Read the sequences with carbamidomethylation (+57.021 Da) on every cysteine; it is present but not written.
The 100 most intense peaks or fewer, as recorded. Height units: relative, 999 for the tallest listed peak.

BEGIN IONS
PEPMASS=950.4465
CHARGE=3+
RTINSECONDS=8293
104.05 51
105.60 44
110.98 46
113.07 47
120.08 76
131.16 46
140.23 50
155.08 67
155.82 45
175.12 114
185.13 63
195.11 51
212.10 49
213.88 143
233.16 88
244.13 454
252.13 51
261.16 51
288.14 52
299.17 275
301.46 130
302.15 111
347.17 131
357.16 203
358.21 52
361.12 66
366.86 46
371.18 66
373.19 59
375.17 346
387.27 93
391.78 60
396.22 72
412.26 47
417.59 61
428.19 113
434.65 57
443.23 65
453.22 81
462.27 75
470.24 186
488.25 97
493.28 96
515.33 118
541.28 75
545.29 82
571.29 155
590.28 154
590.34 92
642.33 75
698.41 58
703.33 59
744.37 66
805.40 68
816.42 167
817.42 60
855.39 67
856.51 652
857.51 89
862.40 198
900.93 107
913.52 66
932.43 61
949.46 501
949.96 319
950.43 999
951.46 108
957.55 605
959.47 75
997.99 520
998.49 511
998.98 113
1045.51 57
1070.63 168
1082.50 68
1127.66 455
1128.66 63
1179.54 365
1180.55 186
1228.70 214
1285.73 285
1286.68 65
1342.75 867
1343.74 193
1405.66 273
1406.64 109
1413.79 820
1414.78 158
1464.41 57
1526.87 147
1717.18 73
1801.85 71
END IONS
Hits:
1. GGMDYAFIPPPGLQPEPGYGYAPNQGR | 90%
Stretches of unproven order: G1-D4, Y5-I8, P11-Q14, P15-E16, G18-Y19, P23-G26
Peak labels: M immonium = 104.05 | F immonium = 120.08 | y1 = 175.12 | int(PPG) = 252.13 | int(GLQ) = 299.17 | int(FIP) = 358.21 | b4 = 361.12 | int(PGLQ) = 396.22 | int(PPPGL) = 462.27 | int(PPGLQ) = 493.28 | y5 = 571.29 | y11²⁺ = 590.28 | y6 = 642.33 | y13²⁺ = 703.33 | y7 = 805.40 | b8 = 855.39 | y8 = 862.40 | y17²⁺ = 900.93 | y19²⁺ = 997.99 | y19²⁺ isotope = 998.49 | y19²⁺ 2nd isotope = 998.98 | y20-H2O²⁺ = 1045.51 | y10 = 1082.50 | y11 = 1179.54 | y11 isotope = 1180.55 | y13 = 1405.66
Probably mixed in: SVGMIAGGTGITPMLQVIR, charge 2, m/z 951.02; its peaks: b3 = 244.13 | b4 = 375.17 | y3 = 387.27 | b5 = 488.25 | y4 = 515.33 | y7 = 856.51 | y8 = 957.55 | y10 = 1127.66 | y11 = 1228.70 | y12 = 1285.73 | y13 = 1342.75 | y14 = 1413.79 | y15 = 1526.87

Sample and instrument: The sample is from Sus scrofa domesticus. Digest: trypsin. Instrument: Q Exactive HF (fragmentation by HCD).